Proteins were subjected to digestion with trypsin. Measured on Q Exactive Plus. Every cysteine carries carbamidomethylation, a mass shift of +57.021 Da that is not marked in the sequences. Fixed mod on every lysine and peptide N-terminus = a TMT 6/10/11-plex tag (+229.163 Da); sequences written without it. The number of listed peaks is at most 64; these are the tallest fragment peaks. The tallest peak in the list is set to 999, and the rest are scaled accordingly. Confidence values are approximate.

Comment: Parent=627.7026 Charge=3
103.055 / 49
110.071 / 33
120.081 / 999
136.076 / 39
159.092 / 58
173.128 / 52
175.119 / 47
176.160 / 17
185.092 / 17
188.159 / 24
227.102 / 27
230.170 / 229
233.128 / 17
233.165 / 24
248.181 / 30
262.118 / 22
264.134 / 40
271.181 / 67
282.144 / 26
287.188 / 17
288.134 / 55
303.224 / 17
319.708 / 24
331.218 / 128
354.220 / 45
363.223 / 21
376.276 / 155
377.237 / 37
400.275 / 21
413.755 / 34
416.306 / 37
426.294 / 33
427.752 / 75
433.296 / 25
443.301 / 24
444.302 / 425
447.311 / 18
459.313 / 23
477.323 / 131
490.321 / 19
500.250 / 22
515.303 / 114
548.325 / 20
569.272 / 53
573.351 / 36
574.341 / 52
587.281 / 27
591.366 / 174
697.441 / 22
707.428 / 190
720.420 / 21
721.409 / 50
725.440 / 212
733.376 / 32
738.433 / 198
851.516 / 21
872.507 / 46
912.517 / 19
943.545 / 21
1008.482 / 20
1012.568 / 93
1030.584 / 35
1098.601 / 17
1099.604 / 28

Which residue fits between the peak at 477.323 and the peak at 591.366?
The gap is 114.043, which matches asparagine (N), residue mass 114.043.

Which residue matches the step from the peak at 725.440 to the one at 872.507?
Peak-to-peak difference 147.067; matches phenylalanine (F), residue mass 147.068.

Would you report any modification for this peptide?
No, none to report.

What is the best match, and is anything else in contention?
TIPPSFASIFNTK [99%]

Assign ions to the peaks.
376.28 = y1; 477.32 = y2; 591.37 = y3; 738.43 = y4; 851.52 = y5; 331.22 = b1; 444.30 = b2; 725.44 = b5; 872.51 = b6; 943.55 = b7; 1030.58 = b8; 459.31 = y2-H2O; 573.35 = y3-H2O; 574.34 = y3-NH3; 720.42 = y4-H2O; 721.41 = y4-NH3; 426.29 = b2-H2O; 707.43 = b5-H2O; 1012.57 = b8-H2O; 303.22 = a1; 416.31 = a2; 697.44 = a5; 185.09 = int(PS); 262.12 = int(FN); 264.13 = int(PPS-H2O); 282.14 = int(PPS); 500.25 = int(PPSFA); 587.28 = int(PPSFAS); 120.08 = imm F; 230.17 = cleaved tag